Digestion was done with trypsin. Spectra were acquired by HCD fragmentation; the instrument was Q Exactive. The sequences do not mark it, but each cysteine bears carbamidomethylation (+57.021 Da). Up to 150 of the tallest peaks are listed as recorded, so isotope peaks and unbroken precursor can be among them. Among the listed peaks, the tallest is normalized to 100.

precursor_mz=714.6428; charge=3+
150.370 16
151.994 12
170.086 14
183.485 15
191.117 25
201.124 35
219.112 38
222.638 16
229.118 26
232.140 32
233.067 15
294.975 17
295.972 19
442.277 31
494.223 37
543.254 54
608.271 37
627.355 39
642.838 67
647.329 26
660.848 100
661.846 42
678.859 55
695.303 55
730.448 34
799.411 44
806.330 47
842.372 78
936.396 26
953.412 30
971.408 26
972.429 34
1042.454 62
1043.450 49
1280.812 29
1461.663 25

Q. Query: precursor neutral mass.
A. 2140.907 Da = 3 × (m/z − 1.00728).

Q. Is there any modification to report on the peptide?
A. No reportable modification.

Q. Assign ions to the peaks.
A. y4 at 494.22, y5 at 608.27, y6 at 695.30, y7 at 842.37, y8 at 971.41, y9 at 1042.45, b2 at 219.11, b8 at 806.33, b9 at 953.41, a2 at 191.12, y9+i at 1043.45

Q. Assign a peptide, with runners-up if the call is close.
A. FAGGSEQEFFAEFSNSMEK 0.99

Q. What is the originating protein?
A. Peroxidase 39 (PER39, Q9SUT2, Arabidopsis thaliana), residues 286 to 304; the same sequence is also encoded elsewhere (other genes: 2).